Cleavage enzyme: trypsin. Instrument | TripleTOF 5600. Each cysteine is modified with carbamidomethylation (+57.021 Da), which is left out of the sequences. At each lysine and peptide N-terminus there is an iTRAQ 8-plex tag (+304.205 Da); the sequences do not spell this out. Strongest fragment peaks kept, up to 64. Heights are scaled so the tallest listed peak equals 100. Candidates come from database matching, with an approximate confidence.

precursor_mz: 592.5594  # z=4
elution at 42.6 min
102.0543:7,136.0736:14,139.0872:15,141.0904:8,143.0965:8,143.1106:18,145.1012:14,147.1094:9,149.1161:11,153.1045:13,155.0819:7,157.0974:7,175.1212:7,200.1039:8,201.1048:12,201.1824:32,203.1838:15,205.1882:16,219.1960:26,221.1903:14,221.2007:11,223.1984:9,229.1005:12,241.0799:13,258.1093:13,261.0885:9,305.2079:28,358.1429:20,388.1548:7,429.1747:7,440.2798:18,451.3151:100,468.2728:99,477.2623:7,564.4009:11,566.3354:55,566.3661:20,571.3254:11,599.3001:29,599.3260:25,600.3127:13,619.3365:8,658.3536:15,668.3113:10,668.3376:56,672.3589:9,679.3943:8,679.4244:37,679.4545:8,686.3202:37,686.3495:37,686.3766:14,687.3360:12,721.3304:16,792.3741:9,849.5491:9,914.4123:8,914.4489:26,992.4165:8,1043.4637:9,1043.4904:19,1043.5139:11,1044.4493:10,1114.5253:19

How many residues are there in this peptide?
Peptide length = 15 residues.

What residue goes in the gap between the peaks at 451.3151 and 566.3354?
The interval measures 115.0203 and matches aspartate (D), residue mass 115.0269.

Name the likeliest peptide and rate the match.
1. YMSPMEAQEFGILDK | very strong, 99%

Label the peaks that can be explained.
{"immonium E": 102.05, "immonium Y": 136.07, "internal AQ": 200.10, "internal PM-CO": 201.10, "internal PM": 229.10, "internal QE": 258.11, "internal ME": 261.09, "internal PME": 358.14, "a1": 440.28, "y1": 451.32, "b1": 468.27, "y2": 566.34, "a2": 571.33, "b2": 599.33, "a3": 658.35, "b3-H2O": 668.34, "y3": 679.42, "b3": 686.35, "y5": 849.55, "b5": 914.45, "b6": 1043.49, "b7": 1114.53}

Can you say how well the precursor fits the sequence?
Against the calculated m/z of 592.5601, the error is -1.1 ppm.

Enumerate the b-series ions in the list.
b1, b2, b3, b5, b6 and b7.

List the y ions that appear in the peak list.
y1, y2, y3 and y5.

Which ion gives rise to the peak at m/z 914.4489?
The m/z 914.4489 peak is b5, meaning the first 5 residues (YMSPM), charge 1+.